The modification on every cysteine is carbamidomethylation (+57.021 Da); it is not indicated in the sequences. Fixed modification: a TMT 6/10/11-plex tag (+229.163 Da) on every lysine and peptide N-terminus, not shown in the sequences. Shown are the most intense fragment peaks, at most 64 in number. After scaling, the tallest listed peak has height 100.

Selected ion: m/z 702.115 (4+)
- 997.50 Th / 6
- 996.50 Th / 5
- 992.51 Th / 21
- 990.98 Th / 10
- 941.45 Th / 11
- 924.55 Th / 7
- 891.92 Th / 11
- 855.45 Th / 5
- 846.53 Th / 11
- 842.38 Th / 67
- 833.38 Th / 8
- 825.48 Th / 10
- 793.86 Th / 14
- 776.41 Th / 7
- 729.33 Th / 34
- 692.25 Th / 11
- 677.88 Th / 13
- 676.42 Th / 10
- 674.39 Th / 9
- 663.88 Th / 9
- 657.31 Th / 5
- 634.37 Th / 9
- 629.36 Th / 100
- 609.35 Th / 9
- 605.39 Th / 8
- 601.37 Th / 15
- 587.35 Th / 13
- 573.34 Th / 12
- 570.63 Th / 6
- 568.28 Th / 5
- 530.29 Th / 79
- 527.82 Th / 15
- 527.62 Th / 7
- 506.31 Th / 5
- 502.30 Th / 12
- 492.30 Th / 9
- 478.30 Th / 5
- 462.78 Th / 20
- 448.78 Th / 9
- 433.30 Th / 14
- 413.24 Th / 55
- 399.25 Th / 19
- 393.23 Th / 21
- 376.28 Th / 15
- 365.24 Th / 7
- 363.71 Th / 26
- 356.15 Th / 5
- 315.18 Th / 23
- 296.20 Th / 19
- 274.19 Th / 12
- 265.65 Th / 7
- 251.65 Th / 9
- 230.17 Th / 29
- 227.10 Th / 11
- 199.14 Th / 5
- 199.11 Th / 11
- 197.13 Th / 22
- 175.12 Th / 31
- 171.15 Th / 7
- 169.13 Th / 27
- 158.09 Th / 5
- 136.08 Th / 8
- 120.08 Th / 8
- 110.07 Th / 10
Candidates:
1. YHVPVVVVPEGSPSDTQEQAFLR, carrying a sodium ion in place of a proton (+21.982 Da) at an undetermined site	0.90
Neutral mass: 2804.431 Da
Identified fragments: 110.07 (Imm-H); 120.08 (Imm-F); 136.08 (Imm-Y); 158.09 (y1-NH3); 169.13 (int VP-CO); 171.15 (int VV-CO); 175.12 (y1); 197.13 (int VP); 199.11 (int PE-CO); 199.14 (int VV); 227.10 (int PE); 230.17 (tag ion); 265.65 (b2++); 296.20 (int VPV); 315.18 (b3++); 363.71 (b4++); 365.24 (a1); 393.23 (b1); 413.24 (b5++); 462.78 (b6++); 502.30 (a2); 530.29 (b2); 601.37 (a3); 629.36 (b3); 634.37 (y5); 657.31 (y11++); 729.33 (y13++); 793.86 (y14++); 825.48 (b5); 833.38 (y15-H2O++); 842.38 (y15++); 891.92 (y16++); 924.55 (b6); 941.45 (y17++); 990.98 (y18++); 992.51 (y8)

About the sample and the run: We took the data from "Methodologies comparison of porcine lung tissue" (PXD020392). Sample species: Sus scrofa domesticus. The sample: material: lung tissue; tmt mix: control and hydrogen sulfide inhalation lung samples; fraction: fraction 4. Digestion: trypsin. Instrument and fragmentation method: Orbitrap Fusion Lumos, HCD.